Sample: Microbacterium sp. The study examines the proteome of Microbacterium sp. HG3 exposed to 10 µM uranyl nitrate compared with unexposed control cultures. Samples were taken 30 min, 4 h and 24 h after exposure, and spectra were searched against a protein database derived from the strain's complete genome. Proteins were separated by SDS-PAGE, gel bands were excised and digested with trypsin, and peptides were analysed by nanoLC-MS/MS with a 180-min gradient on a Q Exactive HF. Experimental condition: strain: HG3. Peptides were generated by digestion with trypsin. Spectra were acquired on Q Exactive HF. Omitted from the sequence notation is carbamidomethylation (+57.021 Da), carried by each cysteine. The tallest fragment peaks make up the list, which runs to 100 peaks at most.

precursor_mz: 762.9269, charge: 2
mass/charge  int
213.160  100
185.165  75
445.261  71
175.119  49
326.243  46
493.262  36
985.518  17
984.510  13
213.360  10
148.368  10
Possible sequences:
1. IVLVDGPVTADGGRR	0.90
Elemental formula: C65H113N21O21
Monoisotopic mass: 1523.8420 Da
Share of listed intensity explained: 92%
Backbone bonds with an ion: 5 of 14
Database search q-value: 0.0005
Annotation: y1 at 175.119; a2 at 185.165; b2 at 213.160; b3 at 326.243; y4 at 445.261; y10 2+ at 493.262; y10 at 985.518